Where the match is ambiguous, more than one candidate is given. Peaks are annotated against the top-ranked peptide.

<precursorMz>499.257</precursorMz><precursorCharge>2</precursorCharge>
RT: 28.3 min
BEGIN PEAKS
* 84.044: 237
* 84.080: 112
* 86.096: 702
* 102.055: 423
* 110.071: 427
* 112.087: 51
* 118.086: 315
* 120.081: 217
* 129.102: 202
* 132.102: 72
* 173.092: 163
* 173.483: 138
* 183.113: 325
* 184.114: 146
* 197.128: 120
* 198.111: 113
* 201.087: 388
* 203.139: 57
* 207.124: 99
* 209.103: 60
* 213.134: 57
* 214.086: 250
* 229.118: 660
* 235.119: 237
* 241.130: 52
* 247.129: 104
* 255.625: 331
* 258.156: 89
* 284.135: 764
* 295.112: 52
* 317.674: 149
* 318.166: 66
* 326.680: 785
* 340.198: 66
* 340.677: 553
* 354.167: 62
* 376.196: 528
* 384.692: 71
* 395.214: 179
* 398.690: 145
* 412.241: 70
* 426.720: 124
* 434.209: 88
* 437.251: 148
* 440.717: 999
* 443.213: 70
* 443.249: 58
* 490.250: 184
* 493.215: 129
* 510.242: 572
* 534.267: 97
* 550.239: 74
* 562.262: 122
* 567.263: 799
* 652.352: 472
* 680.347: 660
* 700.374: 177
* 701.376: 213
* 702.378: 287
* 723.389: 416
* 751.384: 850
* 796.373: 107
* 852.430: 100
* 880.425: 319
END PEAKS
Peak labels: 118.086 = y(1) +V; 247.129 = y(2) +E; 318.166 = y(3) +A; 258.156 = b(2) +RT; 395.214 = b(3) +H; 510.242 = b(4) +D; 255.625 = b(4)++; 567.263 = b(5) +G; 284.135 = b(5)++; 680.347 = b(6) +L; 340.677 = b(6)++; 751.384 = b(7) +A; 376.196 = b(7)++; 880.425 = b(8) +E; 440.717 = b(8)++; 229.118 = y(2)-H2O; 241.130 = b(2)-NH3; 493.215 = b(4)-NH3; 550.239 = b(5)-NH3; 652.352 = a(6); 723.389 = a(7); 852.430 = a(8); 490.250 = precursor-H2O++; 173.092 = int AE-CO; 201.087 = int AE; 84.044 = immonium E-H2O; 86.096 = immonium L/I; 102.055 = immonium E; 110.071 = immonium H; 112.087 = immonium R-NH3
Match: RTHDGLAEV
Confidence in the match: confident
Modified residues: none
Molecular formula: C41H68N14O15
Calculated mass: 996.4989 Da
Cleavages seen: 7 of 8
Protein: APC membrane recruitment protein 2 (AMER2, Q8N7J2)
Species: Homo sapiens
Precursor neutral mass: 996.499 Da
Stretches of unproven order: R1-T2

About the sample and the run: The sample was obtained from Homo sapiens. Note that the peptides were measured with no protease digestion. Setup: Orbitrap Fusion, HCD.